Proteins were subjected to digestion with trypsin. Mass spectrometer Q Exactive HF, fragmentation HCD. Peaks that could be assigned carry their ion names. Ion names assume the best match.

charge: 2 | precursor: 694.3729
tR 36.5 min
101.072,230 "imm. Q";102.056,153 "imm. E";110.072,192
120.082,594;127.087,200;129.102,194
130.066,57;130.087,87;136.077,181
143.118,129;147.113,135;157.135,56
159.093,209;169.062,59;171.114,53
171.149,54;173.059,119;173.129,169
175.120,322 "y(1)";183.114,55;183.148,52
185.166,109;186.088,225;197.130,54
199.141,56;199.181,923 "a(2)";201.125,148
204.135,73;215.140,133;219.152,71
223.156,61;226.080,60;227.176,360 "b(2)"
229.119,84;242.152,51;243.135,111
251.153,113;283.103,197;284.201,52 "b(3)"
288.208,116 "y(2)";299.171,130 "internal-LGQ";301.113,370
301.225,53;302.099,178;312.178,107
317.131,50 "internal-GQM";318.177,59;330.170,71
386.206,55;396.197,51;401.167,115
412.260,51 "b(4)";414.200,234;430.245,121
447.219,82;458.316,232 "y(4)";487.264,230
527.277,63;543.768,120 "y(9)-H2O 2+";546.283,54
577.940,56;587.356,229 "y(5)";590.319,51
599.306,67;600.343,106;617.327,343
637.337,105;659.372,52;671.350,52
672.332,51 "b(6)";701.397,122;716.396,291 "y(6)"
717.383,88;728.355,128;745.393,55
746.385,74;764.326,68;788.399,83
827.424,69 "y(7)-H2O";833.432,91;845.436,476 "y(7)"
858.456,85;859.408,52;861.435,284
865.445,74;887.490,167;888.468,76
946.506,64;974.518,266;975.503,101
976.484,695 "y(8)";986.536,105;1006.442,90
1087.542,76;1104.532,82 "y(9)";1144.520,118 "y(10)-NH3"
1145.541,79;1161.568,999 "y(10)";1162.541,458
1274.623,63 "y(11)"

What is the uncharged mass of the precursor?
The m/z less the proton mass (1.00728), all multiplied by 2, is 1386.731 Da.

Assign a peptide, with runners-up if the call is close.
1. LLGQMEEEGILR (high, 99%)